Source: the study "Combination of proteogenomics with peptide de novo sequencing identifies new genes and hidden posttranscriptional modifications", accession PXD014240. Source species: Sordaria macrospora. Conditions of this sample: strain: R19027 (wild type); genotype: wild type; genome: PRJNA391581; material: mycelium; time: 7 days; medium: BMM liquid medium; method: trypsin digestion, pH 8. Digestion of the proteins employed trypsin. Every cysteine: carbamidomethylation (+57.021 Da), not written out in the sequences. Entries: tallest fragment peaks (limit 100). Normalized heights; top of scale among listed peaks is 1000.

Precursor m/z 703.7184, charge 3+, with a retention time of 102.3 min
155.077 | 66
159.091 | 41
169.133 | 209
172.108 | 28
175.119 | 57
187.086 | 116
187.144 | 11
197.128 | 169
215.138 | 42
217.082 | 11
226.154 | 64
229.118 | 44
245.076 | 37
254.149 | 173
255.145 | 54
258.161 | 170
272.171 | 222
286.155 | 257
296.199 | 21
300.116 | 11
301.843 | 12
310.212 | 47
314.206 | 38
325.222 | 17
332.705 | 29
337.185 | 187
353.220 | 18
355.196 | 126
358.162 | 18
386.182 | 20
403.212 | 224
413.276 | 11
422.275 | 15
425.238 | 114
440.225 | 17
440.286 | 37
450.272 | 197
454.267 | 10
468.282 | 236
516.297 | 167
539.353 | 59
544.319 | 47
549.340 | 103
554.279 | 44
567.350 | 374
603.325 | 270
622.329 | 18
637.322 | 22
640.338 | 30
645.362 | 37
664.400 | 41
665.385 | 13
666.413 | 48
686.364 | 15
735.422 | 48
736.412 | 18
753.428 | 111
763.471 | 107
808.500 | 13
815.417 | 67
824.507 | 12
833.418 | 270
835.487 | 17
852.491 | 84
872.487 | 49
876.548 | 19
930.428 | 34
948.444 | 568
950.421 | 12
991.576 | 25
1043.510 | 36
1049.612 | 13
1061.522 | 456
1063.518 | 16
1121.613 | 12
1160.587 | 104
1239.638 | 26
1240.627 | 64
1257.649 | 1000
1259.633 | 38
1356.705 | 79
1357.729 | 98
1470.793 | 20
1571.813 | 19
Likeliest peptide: VWPGVTIVPVLDETSIMPR
Certainty: almost certain
Modified residues: none
Molecular formula: C97H157N23O27S
Precursor error: -0.3 ppm
Matched intensity: 79%
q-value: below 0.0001
Protein match: F1-ATP synthase assembly protein (SMACR_01354, A0A8S8ZXD7)
Position in protein: 169-187
Precursor neutral mass: 2108.133 Da
Fragment matches: 175.119 y1, 272.171 y2, 403.212 y3, 516.297 y4, 603.325 y5, 833.418 y7, 948.444 y8, 1061.522 y9, 1160.587 y10, 1257.649 y11, 1356.705 y12, 286.155 b2, 440.225 b4, 640.338 b6, 753.428 b7, 852.491 b8, 255.145 y2-NH3, 386.182 y3-NH3, 686.364 y6-H2O, 815.417 y7-H2O, 930.428 y8-H2O, 1043.510 y9-H2O, 1239.638 y11-H2O, 1240.627 y11-NH3, 622.329 b6-H2O, 735.422 b7-H2O, 258.161 a2, 824.507 a8, 169.133 internal VP-CO, 187.144 internal TI-CO, 197.128 internal VP, 215.138 internal TI, 217.082 internal DE-CO, 229.118 internal LD, 245.076 internal DE, 254.149 internal PGV, 310.212 internal IVP, 314.206 internal VTI, 355.196 internal PGVT, 358.162 internal LDE, 413.276 internal VTIV, 425.238 internal PVLD, 468.282 internal PGVTI, 554.279 internal PVLDE, 567.350 internal PGVTIV, 159.091 imm W